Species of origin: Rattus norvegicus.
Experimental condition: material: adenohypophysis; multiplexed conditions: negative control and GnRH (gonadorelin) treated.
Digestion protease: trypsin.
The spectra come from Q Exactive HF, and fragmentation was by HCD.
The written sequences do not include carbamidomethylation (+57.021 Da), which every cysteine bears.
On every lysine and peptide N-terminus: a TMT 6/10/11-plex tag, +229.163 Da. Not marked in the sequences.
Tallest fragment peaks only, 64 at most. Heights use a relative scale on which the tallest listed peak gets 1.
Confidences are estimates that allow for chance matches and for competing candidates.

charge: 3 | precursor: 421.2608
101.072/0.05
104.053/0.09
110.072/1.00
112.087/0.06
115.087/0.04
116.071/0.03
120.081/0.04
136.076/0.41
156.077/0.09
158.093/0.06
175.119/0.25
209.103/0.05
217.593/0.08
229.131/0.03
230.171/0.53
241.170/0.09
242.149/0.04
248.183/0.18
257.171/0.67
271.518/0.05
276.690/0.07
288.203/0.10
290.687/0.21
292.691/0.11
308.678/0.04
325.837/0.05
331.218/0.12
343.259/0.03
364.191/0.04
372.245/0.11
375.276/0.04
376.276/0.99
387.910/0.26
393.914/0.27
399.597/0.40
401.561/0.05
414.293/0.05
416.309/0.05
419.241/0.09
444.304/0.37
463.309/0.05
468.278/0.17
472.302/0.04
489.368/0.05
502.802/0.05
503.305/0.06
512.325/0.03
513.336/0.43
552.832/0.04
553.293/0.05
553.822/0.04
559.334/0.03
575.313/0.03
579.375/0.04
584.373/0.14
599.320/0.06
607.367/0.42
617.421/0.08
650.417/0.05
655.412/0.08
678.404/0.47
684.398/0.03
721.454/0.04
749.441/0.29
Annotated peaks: 376.276 y1 +K, 513.336 y2 +H, 257.171 y2++, 584.373 y3 +A, 292.691 y3++, 655.412 y4 +A, 331.218 b1 +T, 444.304 b2 +I, 607.367 b3 +Y, 678.404 b4 +A, 749.441 b5 +A, 416.309 a2, 579.375 a3, 209.103 internal AH, 110.072 immonium H, 136.076 immonium Y, 230.171 whole tag
Peptide: TIYAAHK
Estimated confidence: 0.99
Chemical formula: C53[13C]8H98N12[15N]2O14; Mass error: +0.8 ppm; Explained intensity: 61%; Backbone bonds with an ion: 6 of 6; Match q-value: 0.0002; Protein match: Synaptojanin-1 (Synj1, Q62910); Position in protein: 191-197; Protein's organism: Rattus norvegicus; Observed mass: 1260.761 Da